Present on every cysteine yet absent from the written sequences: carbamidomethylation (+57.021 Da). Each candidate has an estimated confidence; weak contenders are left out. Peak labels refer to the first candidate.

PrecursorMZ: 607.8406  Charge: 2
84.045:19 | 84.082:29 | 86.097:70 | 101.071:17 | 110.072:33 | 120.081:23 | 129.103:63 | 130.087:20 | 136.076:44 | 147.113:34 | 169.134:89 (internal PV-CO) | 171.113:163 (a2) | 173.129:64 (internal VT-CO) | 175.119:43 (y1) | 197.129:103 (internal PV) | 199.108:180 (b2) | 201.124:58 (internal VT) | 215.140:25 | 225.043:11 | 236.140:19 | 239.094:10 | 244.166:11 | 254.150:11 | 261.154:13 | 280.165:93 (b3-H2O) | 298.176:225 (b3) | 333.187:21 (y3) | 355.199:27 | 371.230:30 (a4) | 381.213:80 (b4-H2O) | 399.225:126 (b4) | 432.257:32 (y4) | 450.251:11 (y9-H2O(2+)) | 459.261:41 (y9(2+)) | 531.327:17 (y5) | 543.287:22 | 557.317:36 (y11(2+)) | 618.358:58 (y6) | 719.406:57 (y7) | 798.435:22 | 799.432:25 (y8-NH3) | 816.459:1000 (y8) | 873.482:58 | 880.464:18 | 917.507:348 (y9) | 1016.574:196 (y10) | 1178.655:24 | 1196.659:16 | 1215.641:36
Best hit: TPVTPTSVVASR (confidence 0.99)
Formula: C52H91N15O18 | Precursor error: -0.0 ppm | Bonds covered: 10 of 11 | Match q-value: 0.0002

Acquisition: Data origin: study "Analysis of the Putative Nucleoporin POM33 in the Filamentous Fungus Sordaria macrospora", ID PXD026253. The sample comes from Sordaria macrospora. Cleaved with trypsin. Instrument | Q Exactive HF. Multiply charged fragments may be listed at their singly charged m/z, since the data were charge-deconvoluted.